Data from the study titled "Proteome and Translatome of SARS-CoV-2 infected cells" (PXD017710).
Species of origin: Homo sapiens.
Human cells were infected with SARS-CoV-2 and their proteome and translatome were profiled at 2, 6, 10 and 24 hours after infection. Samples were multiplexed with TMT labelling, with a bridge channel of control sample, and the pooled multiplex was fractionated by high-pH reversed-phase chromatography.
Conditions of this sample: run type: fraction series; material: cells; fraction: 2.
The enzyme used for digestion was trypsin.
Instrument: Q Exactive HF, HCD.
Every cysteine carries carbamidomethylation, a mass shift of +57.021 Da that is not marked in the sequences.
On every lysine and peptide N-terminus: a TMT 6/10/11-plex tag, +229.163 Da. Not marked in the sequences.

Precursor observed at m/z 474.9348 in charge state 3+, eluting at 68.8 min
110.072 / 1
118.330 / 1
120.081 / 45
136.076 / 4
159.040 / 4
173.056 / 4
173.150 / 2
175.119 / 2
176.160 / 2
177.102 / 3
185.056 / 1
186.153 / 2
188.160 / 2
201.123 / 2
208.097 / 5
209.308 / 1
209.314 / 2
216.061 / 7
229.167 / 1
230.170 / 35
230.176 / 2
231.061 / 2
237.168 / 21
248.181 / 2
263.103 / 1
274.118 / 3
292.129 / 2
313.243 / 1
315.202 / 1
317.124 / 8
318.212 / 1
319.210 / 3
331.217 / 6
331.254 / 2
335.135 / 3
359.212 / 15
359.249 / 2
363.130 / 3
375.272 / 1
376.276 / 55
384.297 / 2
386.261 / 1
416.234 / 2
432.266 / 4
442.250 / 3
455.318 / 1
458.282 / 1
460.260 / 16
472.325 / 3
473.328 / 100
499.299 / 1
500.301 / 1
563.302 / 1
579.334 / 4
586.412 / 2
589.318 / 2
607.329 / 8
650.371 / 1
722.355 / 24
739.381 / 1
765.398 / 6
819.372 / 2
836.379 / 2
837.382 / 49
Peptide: ETFDDLPK
Probability correct: 99%
Molecular formula: C59[13C]8H105N11[15N]2O20; Theoretical neutral mass: 1421.7808 Da; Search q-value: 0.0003; Source protein: Ras-related protein Rab-12 (RAB12, Q6IQ22); Organism: Homo sapiens; Neutral mass: 1421.783 Da
Assigned peaks: {"y2": 473.33, "y1": 376.28, "b5": 837.38, "Imm-F": 120.08, "intact tag": 230.17, "b4": 722.36, "y2++": 237.17, "b2": 460.26, "b1": 359.21, "b3": 607.33, "a1": 331.22, "a2": 432.27, "a3": 579.33, "b2-H2O": 442.25, "y3": 586.41, "DD internal": 231.06, "y1-NH3": 359.25, "b5-H2O": 819.37, "b3-H2O": 589.32, "FD internal": 263.10, "y2-H2O": 455.32}